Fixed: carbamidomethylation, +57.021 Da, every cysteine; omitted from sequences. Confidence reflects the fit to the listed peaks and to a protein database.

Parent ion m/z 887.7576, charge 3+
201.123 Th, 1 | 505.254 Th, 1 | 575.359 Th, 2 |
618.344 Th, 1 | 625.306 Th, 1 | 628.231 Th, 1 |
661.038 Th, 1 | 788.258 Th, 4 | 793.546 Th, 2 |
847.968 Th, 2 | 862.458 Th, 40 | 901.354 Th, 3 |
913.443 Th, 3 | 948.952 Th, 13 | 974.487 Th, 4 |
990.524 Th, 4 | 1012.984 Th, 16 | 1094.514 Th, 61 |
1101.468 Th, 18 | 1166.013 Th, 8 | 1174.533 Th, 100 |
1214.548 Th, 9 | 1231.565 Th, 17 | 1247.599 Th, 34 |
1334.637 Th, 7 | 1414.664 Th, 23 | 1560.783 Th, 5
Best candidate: SLICYQAQDLLSPCQPFLLGCR and a sodium ion in place of a proton (+21.982 Da), position not fixed by the fragments
Estimated probability: 0.90
Labelled peaks: 201.123 -> b2 | 505.254 -> y4 | 618.344 -> y5 | 862.458 -> y7 | 913.443 -> y15++ | 948.952 -> y16++ | 990.524 -> y8 | 1012.984 -> y17++ | 1094.514 -> y18++ | 1101.468 -> b9 | 1166.013 -> y19-NH3++ | 1174.533 -> y19++ | 1214.548 -> b10 | 1247.599 -> y10 | 1334.637 -> y11 | 1414.664 -> b12 | 1560.783 -> y13

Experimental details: Digest: trypsin. The instrument was Q Exactive.